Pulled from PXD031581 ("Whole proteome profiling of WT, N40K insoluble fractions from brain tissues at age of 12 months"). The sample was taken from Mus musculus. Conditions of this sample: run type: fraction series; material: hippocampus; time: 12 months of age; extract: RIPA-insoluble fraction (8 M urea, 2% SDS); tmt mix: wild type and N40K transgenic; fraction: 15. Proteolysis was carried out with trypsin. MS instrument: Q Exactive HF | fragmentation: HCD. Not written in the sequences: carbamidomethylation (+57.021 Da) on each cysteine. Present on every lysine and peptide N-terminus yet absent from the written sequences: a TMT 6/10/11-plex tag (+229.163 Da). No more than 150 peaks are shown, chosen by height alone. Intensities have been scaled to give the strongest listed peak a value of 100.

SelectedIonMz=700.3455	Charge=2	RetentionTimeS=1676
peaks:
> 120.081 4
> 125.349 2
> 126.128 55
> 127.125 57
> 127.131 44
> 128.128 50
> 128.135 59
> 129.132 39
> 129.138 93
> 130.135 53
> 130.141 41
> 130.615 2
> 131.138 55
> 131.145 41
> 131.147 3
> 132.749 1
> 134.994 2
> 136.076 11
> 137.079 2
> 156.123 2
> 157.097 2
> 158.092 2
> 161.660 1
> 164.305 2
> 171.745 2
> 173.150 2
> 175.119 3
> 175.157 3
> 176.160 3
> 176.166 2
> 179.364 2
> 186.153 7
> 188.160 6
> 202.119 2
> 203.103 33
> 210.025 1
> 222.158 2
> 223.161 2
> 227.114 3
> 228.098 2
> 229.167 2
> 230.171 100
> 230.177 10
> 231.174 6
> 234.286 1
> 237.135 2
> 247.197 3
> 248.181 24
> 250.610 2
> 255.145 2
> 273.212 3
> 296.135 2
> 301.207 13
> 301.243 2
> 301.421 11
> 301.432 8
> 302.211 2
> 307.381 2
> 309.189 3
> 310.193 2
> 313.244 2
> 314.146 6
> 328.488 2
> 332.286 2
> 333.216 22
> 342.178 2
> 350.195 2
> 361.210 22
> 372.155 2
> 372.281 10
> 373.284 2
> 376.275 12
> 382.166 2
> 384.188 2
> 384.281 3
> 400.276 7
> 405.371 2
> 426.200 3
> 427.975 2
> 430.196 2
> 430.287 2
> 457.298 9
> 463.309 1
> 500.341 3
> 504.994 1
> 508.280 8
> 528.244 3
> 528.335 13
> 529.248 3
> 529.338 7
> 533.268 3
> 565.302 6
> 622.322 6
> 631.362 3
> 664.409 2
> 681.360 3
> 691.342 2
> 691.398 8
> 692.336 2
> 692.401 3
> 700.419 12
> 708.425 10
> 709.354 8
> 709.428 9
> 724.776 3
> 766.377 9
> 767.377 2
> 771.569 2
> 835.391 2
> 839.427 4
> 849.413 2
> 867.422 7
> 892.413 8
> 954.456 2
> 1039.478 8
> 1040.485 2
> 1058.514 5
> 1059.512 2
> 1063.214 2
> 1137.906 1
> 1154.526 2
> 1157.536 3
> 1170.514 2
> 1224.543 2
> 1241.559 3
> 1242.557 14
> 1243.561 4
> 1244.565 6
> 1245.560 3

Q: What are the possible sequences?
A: MFGGSGTSSRPS 99%

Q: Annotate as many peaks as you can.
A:
120.081 → imm. F
126.128 → reporter ion
127.125 → reporter ion
127.131 → reporter ion
128.128 → reporter ion
128.135 → reporter ion
129.132 → reporter ion
129.138 → reporter ion
130.135 → reporter ion
130.141 → reporter ion
131.138 → reporter ion
131.145 → reporter ion
131.147 → reporter ion
203.103 → y2
230.171 → tag ion
231.174 → tag ion isotope
333.216 → a1
342.178 → y3-NH3
361.210 → b1
508.280 → b2
533.268 → y5
565.302 → b3
622.322 → b4
681.360 → a5
691.342 → y7
709.354 → b5
766.377 → b6
767.377 → b6 isotope
835.391 → y9
839.427 → a7
849.413 → b7-H2O
867.422 → b7
892.413 → y10
954.456 → b8
1039.478 → y11
1040.485 → y11 isotope

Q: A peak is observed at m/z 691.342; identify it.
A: What appears at m/z 691.342 is y7, namely the last 7 residues (GTSSRPS), charge 1+.

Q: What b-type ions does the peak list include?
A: b1, b2, b3, b4, b5, b6, b7 and b8.

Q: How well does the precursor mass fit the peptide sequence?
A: Calc. m/z 700.3455, error 0.0 ppm.